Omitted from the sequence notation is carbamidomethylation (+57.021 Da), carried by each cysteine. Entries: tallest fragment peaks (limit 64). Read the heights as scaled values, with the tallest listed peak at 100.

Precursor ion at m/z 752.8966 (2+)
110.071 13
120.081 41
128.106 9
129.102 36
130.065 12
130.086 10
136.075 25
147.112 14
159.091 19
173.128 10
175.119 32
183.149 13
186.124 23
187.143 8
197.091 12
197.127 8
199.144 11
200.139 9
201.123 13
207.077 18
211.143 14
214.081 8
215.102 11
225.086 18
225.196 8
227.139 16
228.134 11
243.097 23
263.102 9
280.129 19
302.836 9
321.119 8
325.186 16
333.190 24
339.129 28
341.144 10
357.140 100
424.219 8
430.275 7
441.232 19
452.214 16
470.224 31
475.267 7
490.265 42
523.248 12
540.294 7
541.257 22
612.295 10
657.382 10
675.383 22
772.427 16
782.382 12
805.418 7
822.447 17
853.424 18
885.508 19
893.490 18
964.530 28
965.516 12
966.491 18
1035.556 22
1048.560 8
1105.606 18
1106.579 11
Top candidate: (+42.01)-EANLAAAFGKPINF [85%]
Monoisotopic mass: 1503.7722 Da
Explained intensity: 55%
Bond coverage: 9 of 13
Protein: Dihydrolipoyl dehydrogenase, mitochondrial (Dld, O08749)
Position in protein: 496-509
Precursor neutral mass: 1503.779 Da
Peak assignments:
110.071 13 unknown
120.081 41 imm. F
128.106 9 unknown
129.102 36 unknown
130.065 12 unknown
130.086 10 unknown
136.075 25 unknown
147.112 14 unknown
159.091 19 unknown
173.128 10 unknown
175.119 32 unknown
183.149 13 int PI-CO
186.124 23 int GK
187.143 8 unknown
197.091 12 unknown
197.127 8 unknown
199.144 11 unknown
200.139 9 int NL-CO
201.123 13 unknown
207.077 18 unknown
211.143 14 int PI
214.081 8 unknown
215.102 11 a2
225.086 18 b2-H2O
225.196 8 unknown
227.139 16 unknown
228.134 11 int NL
243.097 23 b2
263.102 9 y2-NH3
280.129 19 y2
302.836 9 unknown
321.119 8 unknown
325.186 16 int PIN
333.190 24 int FGK
339.129 28 b3-H2O
341.144 10 unknown
357.140 100 b3
424.219 8 unknown
430.275 7 unknown
441.232 19 unknown
452.214 16 b4-H2O
470.224 31 b4
475.267 7 unknown
490.265 42 y4
523.248 12 b5-H2O
540.294 7 unknown
541.257 22 b5
612.295 10 b6
657.382 10 unknown
675.383 22 y6
772.427 16 unknown
782.382 12 unknown
805.418 7 y7-NH3
822.447 17 y7
853.424 18 unknown
885.508 19 unknown
893.490 18 y8
964.530 28 y9
965.516 12 unknown
966.491 18 unknown
1035.556 22 y10
1048.560 8 unknown
1105.606 18 unknown
1106.579 11 unknown

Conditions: Origin (species): Mus musculus. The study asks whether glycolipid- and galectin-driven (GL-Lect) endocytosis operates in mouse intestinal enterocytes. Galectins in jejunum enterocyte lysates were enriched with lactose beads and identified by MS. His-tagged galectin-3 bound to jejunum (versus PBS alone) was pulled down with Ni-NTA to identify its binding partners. Sample details: strain: C57BL/6; material: jejunum enterocytes. The proteins had been digested by trypsin. Fragment ions were generated by HCD.